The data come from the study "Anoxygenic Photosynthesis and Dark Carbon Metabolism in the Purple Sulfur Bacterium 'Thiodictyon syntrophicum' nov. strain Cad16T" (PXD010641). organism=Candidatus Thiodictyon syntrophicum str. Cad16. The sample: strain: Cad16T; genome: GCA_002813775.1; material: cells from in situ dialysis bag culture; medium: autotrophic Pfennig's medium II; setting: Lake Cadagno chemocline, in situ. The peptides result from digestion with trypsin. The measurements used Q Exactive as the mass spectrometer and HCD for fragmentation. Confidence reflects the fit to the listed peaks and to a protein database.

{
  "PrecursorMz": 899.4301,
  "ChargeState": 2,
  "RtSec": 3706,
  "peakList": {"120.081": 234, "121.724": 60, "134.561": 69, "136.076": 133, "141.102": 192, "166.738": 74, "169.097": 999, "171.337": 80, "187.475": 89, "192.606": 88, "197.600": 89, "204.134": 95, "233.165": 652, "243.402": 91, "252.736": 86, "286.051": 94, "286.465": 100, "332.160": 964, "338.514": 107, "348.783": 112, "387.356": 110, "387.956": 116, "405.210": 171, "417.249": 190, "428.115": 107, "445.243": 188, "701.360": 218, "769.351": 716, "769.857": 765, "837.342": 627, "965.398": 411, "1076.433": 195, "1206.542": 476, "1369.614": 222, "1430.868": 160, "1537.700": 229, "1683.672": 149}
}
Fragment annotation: 120.081 -> imm F; 136.076 -> imm Y; 141.102 -> internal-PA-CO; 169.097 -> internal-PA; 204.134 -> y2; 233.165 -> a2; 332.160 -> internal-PAY; 405.210 -> y4; 445.243 -> internal-LPAY; 701.360 -> internal-PAYLQQ; 769.351 -> y14^2; 769.857 -> y14^2 isotope; 837.342 -> y8; 965.398 -> y9; 1076.433 -> y10-NH3; 1206.542 -> y11; 1369.614 -> y12; 1537.700 -> y14
Putative IDs:
#1 FLPAYLQQGDMESNGK (confidence 90%)
Modified residues: none
Formula: C79H120N20O26S
Calculated mass: 1796.8403 Da
Mass error: +3.0 ppm
Protein match: Glucose-6-phosphate isomerase (pgi, A0A2K8U6P2)
Protein positions: 342-357
Taxon: Candidatus Thiodictyon
Precursor neutral mass: 1796.846 Da
Order not fixed by the main ion series: F1-L2, P3-A4, L6-Q7, G9-E12, S13-N14, G15-K16